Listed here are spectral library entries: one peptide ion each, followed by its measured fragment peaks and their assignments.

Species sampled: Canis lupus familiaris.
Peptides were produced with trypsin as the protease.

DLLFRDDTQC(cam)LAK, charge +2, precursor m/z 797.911
147.1216	18	y1
160.0448	4	?
176.0283	8	?
178.0612	13	?
180.0573	3	?
193.0059	4	?
194.0431	7	?
200.1412	5	y2-H2O
201.1295	27	a2
203.0280	6	?
210.0324	35	?
212.0515	15	?
218.1568	35	y2
218.1989	4	?
226.0228	8	?
229.1307	31	b2
244.1707	8	?
246.1401	4	?
260.0494	24	?
262.0553	3	?
278.0419	6	?
292.1007	4	?
331.2450	9	y3
342.2067	13	b3
479.7301	4	b8-H2O++
489.2687	3	b4
491.2759	10	y4
552.7736	3	b9++
618.7951	5	y10-NH3++
752.4208	6	?
789.4001	4	parent-NH3++
875.4548	7	b7
945.4617	5	?
977.4958	6	?
1104.5426	5	b9
1106.5496	7	y9
1173.5675	8	?
1264.5885	11	b10
1479.7885	8	y12
1594.8192	100	parent
Estimated confidence: secure